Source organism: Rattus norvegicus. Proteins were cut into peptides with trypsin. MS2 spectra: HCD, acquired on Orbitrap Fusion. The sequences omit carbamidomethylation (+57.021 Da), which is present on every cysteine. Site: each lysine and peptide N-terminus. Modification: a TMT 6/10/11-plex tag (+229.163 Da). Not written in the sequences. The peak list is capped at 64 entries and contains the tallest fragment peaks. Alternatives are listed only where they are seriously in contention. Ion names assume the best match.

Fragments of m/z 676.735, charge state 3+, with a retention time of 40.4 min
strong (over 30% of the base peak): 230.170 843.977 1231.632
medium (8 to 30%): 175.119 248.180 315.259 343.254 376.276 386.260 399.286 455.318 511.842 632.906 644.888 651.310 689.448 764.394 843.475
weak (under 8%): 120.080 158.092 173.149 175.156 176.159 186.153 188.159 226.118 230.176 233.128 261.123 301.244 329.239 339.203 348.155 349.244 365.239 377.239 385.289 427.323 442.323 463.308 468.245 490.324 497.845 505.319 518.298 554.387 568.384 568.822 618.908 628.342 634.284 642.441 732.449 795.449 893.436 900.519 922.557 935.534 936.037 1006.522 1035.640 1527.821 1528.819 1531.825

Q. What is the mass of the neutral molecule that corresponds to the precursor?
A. The calculation (m/z − 1.00728) × 3 returns 2027.183 Da.

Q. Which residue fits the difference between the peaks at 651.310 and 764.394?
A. That is a gap of 113.084, so it matches leucine or isoleucine (L/I) (residue mass 113.084).

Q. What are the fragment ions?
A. 158.09 y(1)-NH3 | 175.12 y(1) | 230.17 tag ion | 315.26 a(1) | 339.20 internal PQL | 343.25 b(1) | 348.16 internal PYS | 399.29 b(3) 2+ | 468.25 internal PQLE | 511.84 b(5) 2+ | 568.38 b(6) 2+ | 632.91 b(7) 2+ | 634.28 y(5)-NH3 | 651.31 y(5) | 689.45 b(8) 2+ | 764.39 y(6) | 843.48 y(12) 2+ | 843.98 y(12) 2+ 13C | 893.44 y(7) | 922.56 internal PKPQLE | 1006.52 y(8) | 1231.63 y(10)

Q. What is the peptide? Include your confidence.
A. LPKPQLELPYSER (prob. 0.99)

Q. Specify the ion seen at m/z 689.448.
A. The peak at m/z 689.448 is the ion b(8) 2+, which here means the first 8 residues (LPKPQLEL), charge 2+.

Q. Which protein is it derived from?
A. Serine/threonine-protein kinase LMTK2 (Lmtk2, D3ZBH5), residues 370 to 382.

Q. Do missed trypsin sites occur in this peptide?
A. None were missed.